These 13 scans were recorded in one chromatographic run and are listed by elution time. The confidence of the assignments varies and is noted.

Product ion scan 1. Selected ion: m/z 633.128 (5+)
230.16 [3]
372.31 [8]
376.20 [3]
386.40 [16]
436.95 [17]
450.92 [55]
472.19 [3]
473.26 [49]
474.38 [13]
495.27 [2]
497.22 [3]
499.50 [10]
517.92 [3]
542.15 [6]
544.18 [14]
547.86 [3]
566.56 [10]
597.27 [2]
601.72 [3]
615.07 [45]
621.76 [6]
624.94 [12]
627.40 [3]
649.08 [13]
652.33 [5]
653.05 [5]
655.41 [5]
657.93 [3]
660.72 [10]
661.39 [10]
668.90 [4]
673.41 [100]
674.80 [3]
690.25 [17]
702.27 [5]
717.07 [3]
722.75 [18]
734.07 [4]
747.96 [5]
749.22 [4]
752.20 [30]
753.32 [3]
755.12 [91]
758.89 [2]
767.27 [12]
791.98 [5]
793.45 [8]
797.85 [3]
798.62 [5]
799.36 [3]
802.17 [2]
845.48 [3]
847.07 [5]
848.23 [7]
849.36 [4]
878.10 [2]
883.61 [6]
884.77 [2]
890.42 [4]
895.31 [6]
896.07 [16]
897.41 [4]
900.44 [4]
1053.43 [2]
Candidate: (+229.16)-QRQEEPPPGPQRPDQSAAAAGPGDPK(+229.16) + a sodium ion in place of a proton (+21.982 Da) (site open)
P(correct): 0.90
Annotation:
230.16 [3] [?]
372.31 [8] [?]
376.20 [3] [y1]
386.40 [16] [b4++]
436.95 [17] [?]
450.92 [55] [b5++]
472.19 [3] [?]
473.26 [49] [y2]
474.38 [13] [y2 isotope]
495.27 [2] [?]
497.22 [3] [?]
499.50 [10] [b6++]
517.92 [3] [?]
542.15 [6] [?]
544.18 [14] [?]
547.86 [3] [?]
566.56 [10] [?]
597.27 [2] [?]
601.72 [3] [?]
615.07 [45] [b14+++]
621.76 [6] [?]
624.94 [12] [b9++]
627.40 [3] [?]
649.08 [13] [?]
652.33 [5] [?]
653.05 [5] [?]
655.41 [5] [?]
657.93 [3] [?]
660.72 [10] [y12++]
661.39 [10] [?]
668.90 [4] [?]
673.41 [100] [b10++]
674.80 [3] [?]
690.25 [17] [y19+++]
702.27 [5] [?]
717.07 [3] [?]
722.75 [18] [y20+++]
734.07 [4] [?]
747.96 [5] [?]
749.22 [4] [?]
752.20 [30] [?]
753.32 [3] [?]
755.12 [91] [y21+++]
758.89 [2] [?]
767.27 [12] [y14++]
791.98 [5] [?]
793.45 [8] [?]
797.85 [3] [?]
798.62 [5] [?]
799.36 [3] [?]
802.17 [2] [?]
845.48 [3] [?]
847.07 [5] [?]
848.23 [7] [?]
849.36 [4] [?]
878.10 [2] [?]
883.61 [6] [?]
884.77 [2] [?]
890.42 [4] [?]
895.31 [6] [?]
896.07 [16] [?]
897.41 [4] [?]
900.44 [4] [b5]
1053.43 [2] [?]

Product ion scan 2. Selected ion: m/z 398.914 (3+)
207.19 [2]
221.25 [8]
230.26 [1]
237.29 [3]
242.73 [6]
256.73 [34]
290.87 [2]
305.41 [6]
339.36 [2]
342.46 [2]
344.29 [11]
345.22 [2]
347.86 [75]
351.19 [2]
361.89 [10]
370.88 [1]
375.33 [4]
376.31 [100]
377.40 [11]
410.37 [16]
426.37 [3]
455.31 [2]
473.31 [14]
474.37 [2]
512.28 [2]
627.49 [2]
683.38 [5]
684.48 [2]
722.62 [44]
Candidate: (+229.16)-NPAD(-18.01)LPK(+229.16)
P(correct): 0.85
Annotation:
207.19 [2] [?]
221.25 [8] [?]
230.26 [1] [?]
237.29 [3] [y2++]
242.73 [6] [?]
256.73 [34] [b3++]
290.87 [2] [?]
305.41 [6] [b4++]
339.36 [2] [?]
342.46 [2] [?]
344.29 [11] [b1]
345.22 [2] [?]
347.86 [75] [?]
351.19 [2] [?]
361.89 [10] [b5++]
370.88 [1] [?]
375.33 [4] [?]
376.31 [100] [y1]
377.40 [11] [y1 isotope]
410.37 [16] [b6++]
426.37 [3] [y6++]
455.31 [2] [y2-H2O]
473.31 [14] [y2]
474.37 [2] [y2 isotope]
512.28 [2] [b3]
627.49 [2] [?]
683.38 [5] [y4]
684.48 [2] [y4 isotope]
722.62 [44] [?]

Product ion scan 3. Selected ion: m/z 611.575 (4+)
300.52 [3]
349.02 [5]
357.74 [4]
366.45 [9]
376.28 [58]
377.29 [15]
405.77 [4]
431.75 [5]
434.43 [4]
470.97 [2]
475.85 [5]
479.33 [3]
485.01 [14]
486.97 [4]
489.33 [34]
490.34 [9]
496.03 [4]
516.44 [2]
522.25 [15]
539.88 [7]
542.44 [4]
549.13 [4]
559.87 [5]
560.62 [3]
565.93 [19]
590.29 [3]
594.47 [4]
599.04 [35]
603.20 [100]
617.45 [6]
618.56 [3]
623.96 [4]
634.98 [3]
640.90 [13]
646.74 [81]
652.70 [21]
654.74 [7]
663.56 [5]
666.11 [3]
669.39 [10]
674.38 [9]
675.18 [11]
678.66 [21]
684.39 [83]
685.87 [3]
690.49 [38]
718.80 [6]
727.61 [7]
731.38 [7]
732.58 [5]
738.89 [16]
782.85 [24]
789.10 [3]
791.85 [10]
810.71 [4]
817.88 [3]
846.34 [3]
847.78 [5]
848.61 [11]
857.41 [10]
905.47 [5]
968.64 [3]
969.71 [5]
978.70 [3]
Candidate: (+229.16)-PTGGPGGGGTQTQQQMNQLK(+229.16)
P(correct): 0.99
Annotation:
300.52 [3] [?]
349.02 [5] [?]
357.74 [4] [?]
366.45 [9] [y4++]
376.28 [58] [y1]
377.29 [15] [y1 isotope]
405.77 [4] [?]
431.75 [5] [?]
434.43 [4] [?]
470.97 [2] [?]
475.85 [5] [?]
479.33 [3] [?]
485.01 [14] [b10++ or b3]
486.97 [4] [?]
489.33 [34] [y2]
490.34 [9] [y2 isotope]
496.03 [4] [?]
516.44 [2] [?]
522.25 [15] [?]
539.88 [7] [?]
542.44 [4] [?]
549.13 [4] [?]
559.87 [5] [?]
560.62 [3] [?]
565.93 [19] [?]
590.29 [3] [?]
594.47 [4] [?]
599.04 [35] [b12++]
603.20 [100] [?]
617.45 [6] [y3]
618.56 [3] [y3 isotope]
623.96 [4] [?]
634.98 [3] [?]
640.90 [13] [?]
646.74 [81] [?]
652.70 [21] [?]
654.74 [7] [?]
663.56 [5] [?]
666.11 [3] [?]
669.39 [10] [?]
674.38 [9] [y9++]
675.18 [11] [?]
678.66 [21] [?]
684.39 [83] [?]
685.87 [3] [?]
690.49 [38] [?]
718.80 [6] [?]
727.61 [7] [?]
731.38 [7] [y4]
732.58 [5] [?]
738.89 [16] [y10++]
782.85 [24] [?]
789.10 [3] [y11++]
791.85 [10] [b15++]
810.71 [4] [?]
817.88 [3] [?]
846.34 [3] [?]
847.78 [5] [?]
848.61 [11] [?]
857.41 [10] [b16++]
905.47 [5] [?]
968.64 [3] [?]
969.71 [5] [?]
978.70 [3] [?]

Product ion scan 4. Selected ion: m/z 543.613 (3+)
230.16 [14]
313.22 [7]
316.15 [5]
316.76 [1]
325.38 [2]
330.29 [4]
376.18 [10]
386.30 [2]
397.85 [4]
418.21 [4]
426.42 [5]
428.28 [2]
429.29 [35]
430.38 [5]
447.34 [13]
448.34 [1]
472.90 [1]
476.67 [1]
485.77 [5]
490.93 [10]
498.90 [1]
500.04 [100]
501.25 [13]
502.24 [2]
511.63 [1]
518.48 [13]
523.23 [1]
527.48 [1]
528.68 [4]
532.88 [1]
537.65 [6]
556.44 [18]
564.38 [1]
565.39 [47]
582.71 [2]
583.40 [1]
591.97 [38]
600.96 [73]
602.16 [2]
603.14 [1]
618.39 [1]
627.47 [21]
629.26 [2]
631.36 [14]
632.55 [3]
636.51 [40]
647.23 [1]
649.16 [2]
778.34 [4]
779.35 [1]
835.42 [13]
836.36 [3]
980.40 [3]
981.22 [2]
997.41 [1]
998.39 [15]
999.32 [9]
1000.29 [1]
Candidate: unassigned

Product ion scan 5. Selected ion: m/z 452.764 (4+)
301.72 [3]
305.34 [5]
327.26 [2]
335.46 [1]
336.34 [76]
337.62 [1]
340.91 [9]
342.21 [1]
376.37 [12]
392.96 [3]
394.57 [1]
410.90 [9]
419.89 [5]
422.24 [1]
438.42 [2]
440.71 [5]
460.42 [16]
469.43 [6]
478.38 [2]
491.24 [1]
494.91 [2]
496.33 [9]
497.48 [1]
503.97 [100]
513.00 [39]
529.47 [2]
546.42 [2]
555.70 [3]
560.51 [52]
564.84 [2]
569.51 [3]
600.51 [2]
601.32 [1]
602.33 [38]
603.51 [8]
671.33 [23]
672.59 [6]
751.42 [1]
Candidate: (+229.16)-EHIAASVSIPS(-18.01)EK(+229.16)
P(correct): 0.55
Competing matches: (+229.16)-EHIAASVSIPSE(-18.01)K(+229.16) (prob. 0.25); (+229.16)-EHIAAS(-18.01)VSIPSEK(+229.16) (prob. 0.05)
Too few site-determining ions to place the modification firmly.
Annotation (best match):
301.72 [3] [?]
305.34 [5] [b3++]
327.26 [2] [?]
335.46 [1] [?]
336.34 [76] [y4++]
337.62 [1] [?]
340.91 [9] [b4++]
342.21 [1] [?]
376.37 [12] [y1]
392.96 [3] [y5++]
394.57 [1] [?]
410.90 [9] [b6-H2O++]
419.89 [5] [b6++]
422.24 [1] [?]
438.42 [2] [?]
440.71 [5] [?]
460.42 [16] [b7-H2O++]
469.43 [6] [b7++]
478.38 [2] [?]
491.24 [1] [?]
494.91 [2] [?]
496.33 [9] [b2]
497.48 [1] [b2 isotope]
503.97 [100] [b8-H2O++]
513.00 [39] [b8++]
529.47 [2] [y8++]
546.42 [2] [?]
555.70 [3] [?]
560.51 [52] [b9-H2O++]
564.84 [2] [y9++]
569.51 [3] [b9++]
600.51 [2] [y10++]
601.32 [1] [?]
602.33 [38] [?]
603.51 [8] [?]
671.33 [23] [y4]
672.59 [6] [?]
751.42 [1] [?]

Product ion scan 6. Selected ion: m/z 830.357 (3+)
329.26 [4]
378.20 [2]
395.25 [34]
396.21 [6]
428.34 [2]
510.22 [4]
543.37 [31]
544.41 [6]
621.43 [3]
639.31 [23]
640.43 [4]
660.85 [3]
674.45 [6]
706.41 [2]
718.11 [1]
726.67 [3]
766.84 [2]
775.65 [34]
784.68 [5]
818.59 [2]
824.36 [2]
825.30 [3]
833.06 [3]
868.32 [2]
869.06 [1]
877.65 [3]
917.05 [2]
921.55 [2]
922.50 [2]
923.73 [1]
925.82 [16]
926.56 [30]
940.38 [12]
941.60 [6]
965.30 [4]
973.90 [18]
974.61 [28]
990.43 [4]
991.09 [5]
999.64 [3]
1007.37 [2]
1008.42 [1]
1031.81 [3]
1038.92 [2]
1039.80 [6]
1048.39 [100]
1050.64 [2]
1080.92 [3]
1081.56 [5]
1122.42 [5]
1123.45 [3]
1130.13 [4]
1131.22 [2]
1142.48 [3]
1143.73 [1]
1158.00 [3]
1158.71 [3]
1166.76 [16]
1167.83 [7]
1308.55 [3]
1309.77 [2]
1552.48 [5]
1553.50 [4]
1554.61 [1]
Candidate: (+229.16)-VVDYSQFQESDDADEDYGR with a sodium ion in place of a proton (+21.982 Da) (unlocalised)
P(correct): 0.90
Annotation:
329.26 [4] [b1]
378.20 [2] [?]
395.25 [34] [y3]
396.21 [6] [y3 isotope]
428.34 [2] [b2]
510.22 [4] [y4]
543.37 [31] [b3]
544.41 [6] [b3 isotope]
621.43 [3] [?]
639.31 [23] [y5]
640.43 [4] [y5 isotope]
660.85 [3] [?]
674.45 [6] [b9++]
706.41 [2] [b4]
718.11 [1] [?]
726.67 [3] [?]
766.84 [2] [?]
775.65 [34] [b11++]
784.68 [5] [?]
818.59 [2] [?]
824.36 [2] [?]
825.30 [3] [y7]
833.06 [3] [b12++]
868.32 [2] [?]
869.06 [1] [?]
877.65 [3] [?]
917.05 [2] [?]
921.55 [2] [b6]
922.50 [2] [?]
923.73 [1] [?]
925.82 [16] [b14++]
926.56 [30] [?]
940.38 [12] [y8]
941.60 [6] [?]
965.30 [4] [?]
973.90 [18] [y16++]
974.61 [28] [?]
990.43 [4] [b15++]
991.09 [5] [?]
999.64 [3] [?]
1007.37 [2] [?]
1008.42 [1] [?]
1031.81 [3] [?]
1038.92 [2] [b16-H2O++]
1039.80 [6] [?]
1048.39 [100] [b16++]
1050.64 [2] [b7-H2O]
1080.92 [3] [y18++]
1081.56 [5] [?]
1122.42 [5] [?]
1123.45 [3] [?]
1130.13 [4] [?]
1131.22 [2] [?]
1142.48 [3] [y10]
1143.73 [1] [?]
1158.00 [3] [b18++]
1158.71 [3] [?]
1166.76 [16] [?]
1167.83 [7] [?]
1308.55 [3] [?]
1309.77 [2] [?]
1552.48 [5] [?]
1553.50 [4] [?]
1554.61 [1] [?]

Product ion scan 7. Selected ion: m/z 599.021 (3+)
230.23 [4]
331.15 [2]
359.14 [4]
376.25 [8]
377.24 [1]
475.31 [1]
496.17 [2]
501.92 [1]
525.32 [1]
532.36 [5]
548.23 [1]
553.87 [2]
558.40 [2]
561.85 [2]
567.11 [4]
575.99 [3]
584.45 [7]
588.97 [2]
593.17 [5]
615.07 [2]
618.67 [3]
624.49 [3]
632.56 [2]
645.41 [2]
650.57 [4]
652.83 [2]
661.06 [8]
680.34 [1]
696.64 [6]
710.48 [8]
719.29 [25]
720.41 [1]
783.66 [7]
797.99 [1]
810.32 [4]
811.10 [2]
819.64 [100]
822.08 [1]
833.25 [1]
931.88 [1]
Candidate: no peptide assigned

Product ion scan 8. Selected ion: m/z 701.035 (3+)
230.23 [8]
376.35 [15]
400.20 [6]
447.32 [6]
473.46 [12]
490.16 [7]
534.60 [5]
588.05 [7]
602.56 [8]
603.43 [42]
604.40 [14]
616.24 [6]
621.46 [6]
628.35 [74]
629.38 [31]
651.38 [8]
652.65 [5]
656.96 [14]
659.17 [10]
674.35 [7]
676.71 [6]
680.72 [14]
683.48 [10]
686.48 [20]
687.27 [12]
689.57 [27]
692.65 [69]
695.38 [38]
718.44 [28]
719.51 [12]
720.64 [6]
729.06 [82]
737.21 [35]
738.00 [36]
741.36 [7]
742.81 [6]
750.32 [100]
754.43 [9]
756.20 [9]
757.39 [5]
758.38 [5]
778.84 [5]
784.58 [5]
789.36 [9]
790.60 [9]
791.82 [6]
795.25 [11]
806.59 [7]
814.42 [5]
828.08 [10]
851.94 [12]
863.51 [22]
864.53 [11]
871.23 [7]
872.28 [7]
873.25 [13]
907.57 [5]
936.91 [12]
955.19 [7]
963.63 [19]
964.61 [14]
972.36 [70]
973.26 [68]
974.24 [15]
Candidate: (+229.16)-GLLDQNGFTADDINK(+229.16) + a sodium ion in place of a proton (+21.982 Da) (site open)
P(correct): 0.90
Annotation:
230.23 [8] [?]
376.35 [15] [y1]
400.20 [6] [b2]
447.32 [6] [?]
473.46 [12] [?]
490.16 [7] [?]
534.60 [5] [?]
588.05 [7] [y8++]
602.56 [8] [?]
603.43 [42] [y3]
604.40 [14] [y3 isotope]
616.24 [6] [y9++]
621.46 [6] [?]
628.35 [74] [b4]
629.38 [31] [b4 isotope]
651.38 [8] [?]
652.65 [5] [?]
656.96 [14] [?]
659.17 [10] [?]
674.35 [7] [?]
676.71 [6] [?]
680.72 [14] [?]
683.48 [10] [b11-H2O++]
686.48 [20] [?]
687.27 [12] [?]
689.57 [27] [?]
692.65 [69] [b11++]
695.38 [38] [precursor-H2O+++]
718.44 [28] [y4]
719.51 [12] [y4 isotope]
720.64 [6] [?]
729.06 [82] [?]
737.21 [35] [y11++]
738.00 [36] [?]
741.36 [7] [?]
742.81 [6] [?]
750.32 [100] [b12++]
754.43 [9] [?]
756.20 [9] [?]
757.39 [5] [?]
758.38 [5] [?]
778.84 [5] [?]
784.58 [5] [?]
789.36 [9] [?]
790.60 [9] [?]
791.82 [6] [?]
795.25 [11] [y12++]
806.59 [7] [b13++]
814.42 [5] [?]
828.08 [10] [?]
851.94 [12] [?]
863.51 [22] [b14++]
864.53 [11] [?]
871.23 [7] [?]
872.28 [7] [?]
873.25 [13] [?]
907.57 [5] [?]
936.91 [12] [?]
955.19 [7] [?]
963.63 [19] [?]
964.61 [14] [?]
972.36 [70] [?]
973.26 [68] [?]
974.24 [15] [?]

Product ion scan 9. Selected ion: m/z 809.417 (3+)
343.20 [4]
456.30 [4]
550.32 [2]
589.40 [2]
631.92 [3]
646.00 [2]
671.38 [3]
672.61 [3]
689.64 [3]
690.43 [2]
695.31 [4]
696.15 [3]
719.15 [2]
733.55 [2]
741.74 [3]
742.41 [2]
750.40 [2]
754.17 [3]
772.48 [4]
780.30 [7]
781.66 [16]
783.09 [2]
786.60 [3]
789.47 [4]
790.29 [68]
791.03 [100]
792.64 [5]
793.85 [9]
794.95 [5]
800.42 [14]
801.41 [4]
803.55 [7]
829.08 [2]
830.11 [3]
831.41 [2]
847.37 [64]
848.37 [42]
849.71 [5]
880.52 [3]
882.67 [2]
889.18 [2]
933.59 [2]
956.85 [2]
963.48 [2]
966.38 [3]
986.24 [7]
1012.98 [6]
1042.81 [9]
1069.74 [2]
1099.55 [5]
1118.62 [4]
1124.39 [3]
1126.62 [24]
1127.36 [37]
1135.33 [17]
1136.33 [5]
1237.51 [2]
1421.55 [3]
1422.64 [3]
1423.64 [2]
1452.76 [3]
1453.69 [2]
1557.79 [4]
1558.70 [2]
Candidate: (+229.16)-LLSQEPSNGISSDPTVFLDR, carrying a sodium ion in place of a proton (+21.982 Da) at an undetermined site
P(correct): 0.40
Annotation:
343.20 [4] [b1]
456.30 [4] [b2]
550.32 [2] [y4]
589.40 [2] [?]
631.92 [3] [?]
646.00 [2] [?]
671.38 [3] [b4]
672.61 [3] [?]
689.64 [3] [?]
690.43 [2] [?]
695.31 [4] [?]
696.15 [3] [?]
719.15 [2] [?]
733.55 [2] [?]
741.74 [3] [?]
742.41 [2] [?]
750.40 [2] [y6]
754.17 [3] [?]
772.48 [4] [?]
780.30 [7] [?]
781.66 [16] [b13-H2O++]
783.09 [2] [?]
786.60 [3] [?]
789.47 [4] [?]
790.29 [68] [b13++]
791.03 [100] [?]
792.64 [5] [?]
793.85 [9] [y15-H2O++]
794.95 [5] [?]
800.42 [14] [?]
801.41 [4] [?]
803.55 [7] [?]
829.08 [2] [?]
830.11 [3] [?]
831.41 [2] [?]
847.37 [64] [y7]
848.37 [42] [y7 isotope]
849.71 [5] [?]
880.52 [3] [b15-H2O++]
882.67 [2] [?]
889.18 [2] [?]
933.59 [2] [?]
956.85 [2] [?]
963.48 [2] [?]
966.38 [3] [?]
986.24 [7] [?]
1012.98 [6] [?]
1042.81 [9] [y19++]
1069.74 [2] [?]
1099.55 [5] [?]
1118.62 [4] [?]
1124.39 [3] [?]
1126.62 [24] [b19++]
1127.36 [37] [?]
1135.33 [17] [?]
1136.33 [5] [?]
1237.51 [2] [?]
1421.55 [3] [?]
1422.64 [3] [?]
1423.64 [2] [?]
1452.76 [3] [?]
1453.69 [2] [?]
1557.79 [4] [?]
1558.70 [2] [?]

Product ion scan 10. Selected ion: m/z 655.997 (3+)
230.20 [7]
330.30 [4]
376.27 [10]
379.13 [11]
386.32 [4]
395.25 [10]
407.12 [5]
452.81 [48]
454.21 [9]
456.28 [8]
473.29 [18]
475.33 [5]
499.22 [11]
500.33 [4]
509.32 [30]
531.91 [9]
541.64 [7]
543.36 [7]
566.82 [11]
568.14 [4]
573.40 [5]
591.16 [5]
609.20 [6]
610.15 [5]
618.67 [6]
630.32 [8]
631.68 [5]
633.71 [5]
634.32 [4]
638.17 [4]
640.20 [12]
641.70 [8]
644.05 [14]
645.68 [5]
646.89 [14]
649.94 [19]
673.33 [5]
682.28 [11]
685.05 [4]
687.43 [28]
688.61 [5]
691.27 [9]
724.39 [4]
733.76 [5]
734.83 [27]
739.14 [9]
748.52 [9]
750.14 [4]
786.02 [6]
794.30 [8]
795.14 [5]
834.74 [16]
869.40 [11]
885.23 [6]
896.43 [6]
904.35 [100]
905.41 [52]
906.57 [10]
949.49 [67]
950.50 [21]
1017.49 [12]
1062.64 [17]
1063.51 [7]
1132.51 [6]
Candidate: (+229.16)-LLSSGFDIDT(-18.01)PDDFGR
P(correct): 0.30
Competing matches: (+229.16)-LLSSGFDIDTPD(-18.01)DFGR (prob. 0.25); (+229.16)-LLSSGFDIDTPDD(-18.01)FGR (prob. 0.25); (+229.16)-LLSSGFDID(-18.01)TPDDFGR (prob. 0.05)
Too few site-determining ions to place the modification firmly.
Annotation (best match):
230.20 [7] [?]
330.30 [4] [?]
376.27 [10] [?]
379.13 [11] [y3]
386.32 [4] [?]
395.25 [10] [y7++]
407.12 [5] [?]
452.81 [48] [y8++]
454.21 [9] [?]
456.28 [8] [b2]
473.29 [18] [?]
475.33 [5] [?]
499.22 [11] [?]
500.33 [4] [?]
509.32 [30] [y9++]
531.91 [9] [b8++]
541.64 [7] [?]
543.36 [7] [b3]
566.82 [11] [y10++]
568.14 [4] [?]
573.40 [5] [?]
591.16 [5] [?]
609.20 [6] [y5]
610.15 [5] [?]
618.67 [6] [?]
630.32 [8] [b4]
631.68 [5] [?]
633.71 [5] [?]
634.32 [4] [?]
638.17 [4] [?]
640.20 [12] [y11++]
641.70 [8] [?]
644.05 [14] [?]
645.68 [5] [?]
646.89 [14] [?]
649.94 [19] [?]
673.33 [5] [?]
682.28 [11] [?]
685.05 [4] [?]
687.43 [28] [b5]
688.61 [5] [b5 isotope]
691.27 [9] [?]
724.39 [4] [?]
733.76 [5] [?]
734.83 [27] [?]
739.14 [9] [?]
748.52 [9] [?]
750.14 [4] [?]
786.02 [6] [?]
794.30 [8] [?]
795.14 [5] [?]
834.74 [16] [?]
869.40 [11] [?]
885.23 [6] [?]
896.43 [6] [b15++]
904.35 [100] [y8]
905.41 [52] [y8 isotope]
906.57 [10] [?]
949.49 [67] [b7]
950.50 [21] [b7 isotope]
1017.49 [12] [y9]
1062.64 [17] [b8]
1063.51 [7] [b8 isotope]
1132.51 [6] [y10]

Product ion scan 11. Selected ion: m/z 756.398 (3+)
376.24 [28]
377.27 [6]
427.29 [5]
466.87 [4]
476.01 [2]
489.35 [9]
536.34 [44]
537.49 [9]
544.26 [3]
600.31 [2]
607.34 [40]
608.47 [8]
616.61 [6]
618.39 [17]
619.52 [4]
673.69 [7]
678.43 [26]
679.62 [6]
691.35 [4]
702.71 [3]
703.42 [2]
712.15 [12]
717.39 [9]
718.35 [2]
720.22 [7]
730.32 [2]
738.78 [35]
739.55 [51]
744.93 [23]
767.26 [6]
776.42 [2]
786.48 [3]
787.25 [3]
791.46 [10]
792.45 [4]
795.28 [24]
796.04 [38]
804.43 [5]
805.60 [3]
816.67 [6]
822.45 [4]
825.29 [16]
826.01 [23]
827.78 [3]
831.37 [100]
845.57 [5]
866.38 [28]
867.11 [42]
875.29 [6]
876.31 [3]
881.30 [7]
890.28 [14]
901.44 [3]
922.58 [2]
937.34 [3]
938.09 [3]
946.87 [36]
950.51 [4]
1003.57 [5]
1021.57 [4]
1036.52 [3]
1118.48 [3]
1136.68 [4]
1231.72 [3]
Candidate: (+229.16)-PGC(+57.02)FIAGADINMLAAC(+57.02)K(+229.16)
P(correct): 0.99
Annotation:
376.24 [28] [y1]
377.27 [6] [y1 isotope]
427.29 [5] [?]
466.87 [4] [?]
476.01 [2] [?]
489.35 [9] [?]
536.34 [44] [y2]
537.49 [9] [y2 isotope]
544.26 [3] [b3]
600.31 [2] [?]
607.34 [40] [y3]
608.47 [8] [y3 isotope]
616.61 [6] [?]
618.39 [17] [?]
619.52 [4] [?]
673.69 [7] [?]
678.43 [26] [y4]
679.62 [6] [y4 isotope]
691.35 [4] [b4]
702.71 [3] [?]
703.42 [2] [?]
712.15 [12] [?]
717.39 [9] [?]
718.35 [2] [?]
720.22 [7] [?]
730.32 [2] [?]
738.78 [35] [b12++]
739.55 [51] [?]
744.93 [23] [?]
767.26 [6] [?]
776.42 [2] [a5]
786.48 [3] [?]
787.25 [3] [?]
791.46 [10] [y5]
792.45 [4] [y5 isotope]
795.28 [24] [b13++]
796.04 [38] [?]
804.43 [5] [b5]
805.60 [3] [b5 isotope]
816.67 [6] [?]
822.45 [4] [?]
825.29 [16] [?]
826.01 [23] [?]
827.78 [3] [?]
831.37 [100] [b14++]
845.57 [5] [?]
866.38 [28] [b15++]
867.11 [42] [?]
875.29 [6] [?]
876.31 [3] [?]
881.30 [7] [?]
890.28 [14] [?]
901.44 [3] [?]
922.58 [2] [y6]
937.34 [3] [?]
938.09 [3] [?]
946.87 [36] [b16++]
950.51 [4] [?]
1003.57 [5] [b8]
1021.57 [4] [?]
1036.52 [3] [y7]
1118.48 [3] [b9]
1136.68 [4] [?]
1231.72 [3] [b10]

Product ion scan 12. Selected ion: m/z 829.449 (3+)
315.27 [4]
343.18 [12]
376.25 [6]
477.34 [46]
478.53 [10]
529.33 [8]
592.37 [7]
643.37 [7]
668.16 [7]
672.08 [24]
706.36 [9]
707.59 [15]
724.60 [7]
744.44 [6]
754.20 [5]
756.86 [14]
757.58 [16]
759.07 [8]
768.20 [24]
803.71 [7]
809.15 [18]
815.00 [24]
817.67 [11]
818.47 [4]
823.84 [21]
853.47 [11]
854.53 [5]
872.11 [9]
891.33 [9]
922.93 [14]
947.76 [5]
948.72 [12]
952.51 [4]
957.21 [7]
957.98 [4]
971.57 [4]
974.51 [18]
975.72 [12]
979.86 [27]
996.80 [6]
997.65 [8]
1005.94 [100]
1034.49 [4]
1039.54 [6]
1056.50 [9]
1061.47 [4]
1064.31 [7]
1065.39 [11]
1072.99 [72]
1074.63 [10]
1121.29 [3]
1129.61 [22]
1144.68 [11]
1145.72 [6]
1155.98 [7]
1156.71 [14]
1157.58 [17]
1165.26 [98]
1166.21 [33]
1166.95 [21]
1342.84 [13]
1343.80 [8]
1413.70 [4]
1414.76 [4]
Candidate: not identified

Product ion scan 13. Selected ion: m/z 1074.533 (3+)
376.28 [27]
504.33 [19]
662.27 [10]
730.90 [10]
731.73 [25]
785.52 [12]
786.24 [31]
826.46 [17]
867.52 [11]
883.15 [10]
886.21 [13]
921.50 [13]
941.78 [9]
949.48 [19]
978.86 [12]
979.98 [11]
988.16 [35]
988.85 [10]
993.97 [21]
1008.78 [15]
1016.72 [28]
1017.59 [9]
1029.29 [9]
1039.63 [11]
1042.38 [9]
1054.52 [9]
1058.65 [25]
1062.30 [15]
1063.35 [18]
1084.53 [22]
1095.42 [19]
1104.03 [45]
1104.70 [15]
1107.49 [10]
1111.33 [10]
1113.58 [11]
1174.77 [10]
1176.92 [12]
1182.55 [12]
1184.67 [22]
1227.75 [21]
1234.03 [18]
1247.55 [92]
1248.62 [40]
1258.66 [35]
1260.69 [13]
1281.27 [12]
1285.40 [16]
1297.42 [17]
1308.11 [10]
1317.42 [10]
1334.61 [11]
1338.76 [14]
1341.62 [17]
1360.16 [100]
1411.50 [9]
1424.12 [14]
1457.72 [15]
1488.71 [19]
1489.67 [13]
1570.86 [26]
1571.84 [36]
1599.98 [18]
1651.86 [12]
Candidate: (+229.16)-FDAVSGDYYPIIYFNDYW(+31.99)NLQK(+229.16)
P(correct): 0.90
Annotation:
376.28 [27] [y1]
504.33 [19] [y2]
662.27 [10] [?]
730.90 [10] [?]
731.73 [25] [?]
785.52 [12] [?]
786.24 [31] [b12++]
826.46 [17] [y10++]
867.52 [11] [b13++]
883.15 [10] [y11++]
886.21 [13] [?]
921.50 [13] [b7]
941.78 [9] [?]
949.48 [19] [y5]
978.86 [12] [?]
979.98 [11] [?]
988.16 [35] [y13++]
988.85 [10] [?]
993.97 [21] [?]
1008.78 [15] [?]
1016.72 [28] [?]
1017.59 [9] [?]
1029.29 [9] [?]
1039.63 [11] [?]
1042.38 [9] [?]
1054.52 [9] [?]
1058.65 [25] [?]
1062.30 [15] [?]
1063.35 [18] [?]
1084.53 [22] [b8]
1095.42 [19] [?]
1104.03 [45] [?]
1104.70 [15] [?]
1107.49 [10] [?]
1111.33 [10] [?]
1113.58 [11] [?]
1174.77 [10] [?]
1176.92 [12] [?]
1182.55 [12] [?]
1184.67 [22] [?]
1227.75 [21] [y7]
1234.03 [18] [?]
1247.55 [92] [b9]
1248.62 [40] [b9 isotope]
1258.66 [35] [?]
1260.69 [13] [?]
1281.27 [12] [?]
1285.40 [16] [?]
1297.42 [17] [?]
1308.11 [10] [?]
1317.42 [10] [?]
1334.61 [11] [?]
1338.76 [14] [?]
1341.62 [17] [y8]
1360.16 [100] [?]
1411.50 [9] [?]
1424.12 [14] [b21++]
1457.72 [15] [b11]
1488.71 [19] [y9]
1489.67 [13] [y9 isotope]
1570.86 [26] [b12]
1571.84 [36] [?]
1599.98 [18] [?]
1651.86 [12] [y10]

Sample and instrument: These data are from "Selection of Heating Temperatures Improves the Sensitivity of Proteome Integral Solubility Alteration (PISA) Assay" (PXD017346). The sample was taken from Homo sapiens. The study evaluates how the choice of heating temperatures affects the sensitivity of the proteome integral solubility alteration (PISA) thermal shift assay. Human cell line lysate was treated with a ligand (here 10 mM NAD) or control, heated at selected temperatures (52 and 54 °C), and the soluble fractions were compared by TMT-based quantitative proteomics. Conditions of this sample: material: cell line lysate. Proteins were subjected to digestion with trypsin. Instrument: Orbitrap Fusion; fragmentation: CID. The fragment scans are low resolution (about ±0.5 m/z).